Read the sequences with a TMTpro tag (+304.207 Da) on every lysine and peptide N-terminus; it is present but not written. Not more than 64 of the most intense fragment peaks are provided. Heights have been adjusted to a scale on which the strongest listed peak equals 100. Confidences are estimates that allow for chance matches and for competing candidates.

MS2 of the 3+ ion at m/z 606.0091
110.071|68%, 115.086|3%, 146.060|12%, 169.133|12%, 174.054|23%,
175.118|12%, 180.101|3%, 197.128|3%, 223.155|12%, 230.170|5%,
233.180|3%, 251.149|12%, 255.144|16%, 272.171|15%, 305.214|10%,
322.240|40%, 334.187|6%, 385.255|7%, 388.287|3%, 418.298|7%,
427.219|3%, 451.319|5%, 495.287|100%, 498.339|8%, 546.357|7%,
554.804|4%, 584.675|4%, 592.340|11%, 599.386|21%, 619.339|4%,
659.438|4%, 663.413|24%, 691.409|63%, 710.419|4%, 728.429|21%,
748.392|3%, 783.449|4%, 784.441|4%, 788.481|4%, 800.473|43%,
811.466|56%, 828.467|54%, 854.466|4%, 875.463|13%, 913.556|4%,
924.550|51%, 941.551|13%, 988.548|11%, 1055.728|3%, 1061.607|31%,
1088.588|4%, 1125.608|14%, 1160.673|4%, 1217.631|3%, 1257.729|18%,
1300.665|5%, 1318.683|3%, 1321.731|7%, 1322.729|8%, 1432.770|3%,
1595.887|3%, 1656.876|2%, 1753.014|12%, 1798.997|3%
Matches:
1. W[Trp->Kynurenin]PVHLM[Oxidation]ETLLPR [very likely]
Modifications: oxidation to kynurenine on W1 and oxidation on M6
Elemental formula: C77[13C]7H135N19[15N]2O21S
Theoretical neutral mass: 1815.0038 Da
Matched intensity: 82%
Bond coverage: 11 of 11
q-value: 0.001
From protein: Glycogen phosphorylase, muscle form (Pygm, Q9WUB3)
Protein's organism: Mus musculus
Observed mass: 1815.005 Da
Order taken from the database: none
Marked peaks:
  175.118 y1
  272.171 y2
  385.255 y3
  498.339 y4
  599.386 y5
  728.429 y6
  875.463 y7
  988.548 y8
  1125.608 y9
  1321.731 y11
  495.287 b1
  592.340 b2
  691.409 b3
  828.467 b4
  941.551 b5
  1088.588 b6
  1217.631 b7
  1318.683 b8
  255.144 y2-NH3
  710.419 y6-H2O
  811.466 y7-CH4SO
  924.550 y8-CH4SO
  1061.607 y9-CH4SO
  1160.673 y10-CH4SO
  1257.729 y11-CH4SO
  1300.665 b8-H2O
  663.413 a3
  800.473 a4
  913.556 a5
  584.675 parent-CH4SO^3
  169.133 internal PV-CO
  197.128 internal PV
  223.155 internal HL-CO
  251.149 internal HL
  334.187 internal PVH
  110.071 imm(H)
  305.214 intact tag
  1322.729 y11 iso1

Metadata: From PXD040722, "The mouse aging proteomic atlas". The specimen is from Mus musculus. Tissue pulverised in liquid nitrogen; whole-tissue lysate in Laemmli buffer or low-soluble fraction after SDS/water washes; S-Trap trypsin digestion, TMT16plex labelling, high-pH RP fractionation; nano-LC C18 on Orbitrap Fusion Lumos, positive DDA. Sample conditions: strain: C57BL/6J; genotype: wild type; mixed in run: ages 6, 15, 24 and 30 months. enzyme=trypsin. Mass spectrometer used: Orbitrap Fusion Lumos.